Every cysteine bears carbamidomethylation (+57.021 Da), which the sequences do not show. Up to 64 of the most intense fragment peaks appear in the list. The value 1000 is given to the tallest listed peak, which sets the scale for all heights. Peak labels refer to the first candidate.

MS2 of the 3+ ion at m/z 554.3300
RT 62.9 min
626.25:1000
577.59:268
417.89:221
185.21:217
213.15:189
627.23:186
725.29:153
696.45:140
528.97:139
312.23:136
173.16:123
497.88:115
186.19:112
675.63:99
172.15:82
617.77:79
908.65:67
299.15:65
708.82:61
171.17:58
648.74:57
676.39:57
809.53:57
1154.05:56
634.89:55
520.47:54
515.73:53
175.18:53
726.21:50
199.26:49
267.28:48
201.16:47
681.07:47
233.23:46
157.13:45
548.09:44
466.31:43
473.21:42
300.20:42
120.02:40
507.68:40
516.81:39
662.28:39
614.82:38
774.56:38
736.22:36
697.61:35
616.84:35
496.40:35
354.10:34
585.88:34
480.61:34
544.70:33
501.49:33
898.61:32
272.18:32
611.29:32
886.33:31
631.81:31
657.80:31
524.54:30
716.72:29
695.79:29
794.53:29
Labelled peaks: y1 +R = 175.18; y9 2+ = 528.97; y10 2+ +P = 577.59; y11 2+ +P = 626.25; y11 3+ = 417.89; y12 2+ +V = 675.63; y13 2+ +V = 725.29; y14 2+ +V = 774.56; b2 +LV = 213.15; b3 +V = 312.23; a2 = 185.21
Best candidate: LVVVPPPETVDALRR (near certain)
Elemental formula: C75H129N21O21
Calculated mass: 1659.9672 Da
Precursor error: +0.6 ppm
Cleavages seen: 7 of 14
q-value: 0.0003
Observed mass: 1659.968 Da
Order not fixed by the main ion series: P7-R14

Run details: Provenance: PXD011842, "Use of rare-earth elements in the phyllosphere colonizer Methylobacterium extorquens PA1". organism=Methylorubrum extorquens PA1. Experimental condition: strain: PA1; material: bacterial cells. The peptides come from proteins digested with trypsin. Peptides were fragmented with HCD and the spectra were recorded on Orbitrap Fusion. Low-resolution MS/MS; allow 0.5 m/z on fragment masses.